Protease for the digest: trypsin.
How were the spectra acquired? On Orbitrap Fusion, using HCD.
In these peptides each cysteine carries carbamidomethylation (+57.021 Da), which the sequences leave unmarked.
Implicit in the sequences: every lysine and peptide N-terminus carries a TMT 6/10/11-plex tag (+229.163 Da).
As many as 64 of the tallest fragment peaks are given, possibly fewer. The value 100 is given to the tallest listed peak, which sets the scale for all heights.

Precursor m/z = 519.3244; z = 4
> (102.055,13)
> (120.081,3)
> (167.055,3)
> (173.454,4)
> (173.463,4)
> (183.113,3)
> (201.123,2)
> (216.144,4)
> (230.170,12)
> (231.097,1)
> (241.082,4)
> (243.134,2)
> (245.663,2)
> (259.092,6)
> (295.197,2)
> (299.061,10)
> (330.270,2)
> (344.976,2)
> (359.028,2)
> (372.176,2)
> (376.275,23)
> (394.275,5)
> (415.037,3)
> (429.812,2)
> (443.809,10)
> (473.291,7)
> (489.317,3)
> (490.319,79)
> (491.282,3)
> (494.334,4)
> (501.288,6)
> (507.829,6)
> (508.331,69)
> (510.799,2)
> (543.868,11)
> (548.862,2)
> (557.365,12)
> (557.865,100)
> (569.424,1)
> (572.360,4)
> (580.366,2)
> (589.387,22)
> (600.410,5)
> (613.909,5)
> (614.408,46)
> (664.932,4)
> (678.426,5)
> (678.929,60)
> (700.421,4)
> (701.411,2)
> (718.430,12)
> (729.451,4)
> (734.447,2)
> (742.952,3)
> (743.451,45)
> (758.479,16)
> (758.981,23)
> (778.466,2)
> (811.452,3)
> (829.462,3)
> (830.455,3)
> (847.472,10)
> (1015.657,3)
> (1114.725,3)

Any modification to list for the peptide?
No, none.

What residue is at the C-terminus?
It is lysine (K).

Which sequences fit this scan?
SKLVEVIEEVNK
Confidence in the match: near certain

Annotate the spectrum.
m/z 376.275: y(1)
m/z 490.319: y(2)
m/z 245.663: y(2)++
m/z 589.387: y(3)
m/z 295.197: y(3)++
m/z 718.430: y(4)
m/z 847.472: y(5)
m/z 394.275: b(3)++
m/z 443.809: b(4)++
m/z 1015.657: b(5)
m/z 508.331: b(5)++
m/z 1114.725: b(6)
m/z 557.865: b(6)++
m/z 614.408: b(7)++
m/z 678.929: b(8)++
m/z 743.451: b(9)++
m/z 473.291: y(2)-NH3
m/z 572.360: y(3)-NH3
m/z 700.421: y(4)-H2O
m/z 829.462: y(5)-H2O
m/z 548.862: b(6)-H2O++
m/z 734.447: b(9)-H2O++
m/z 231.097: int(EE-CO)
m/z 241.082: int(EE-H2O)
m/z 243.134: int(IE)
m/z 259.092: int(EE)
m/z 372.176: int(IEE)
m/z 102.055: imm E
m/z 230.170: whole tag

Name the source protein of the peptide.
Shootin-1 (SHTN1, A0MZ66), residues 170 to 181.

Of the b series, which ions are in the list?
b3, b4, b5, b6, b7, b8 and b9.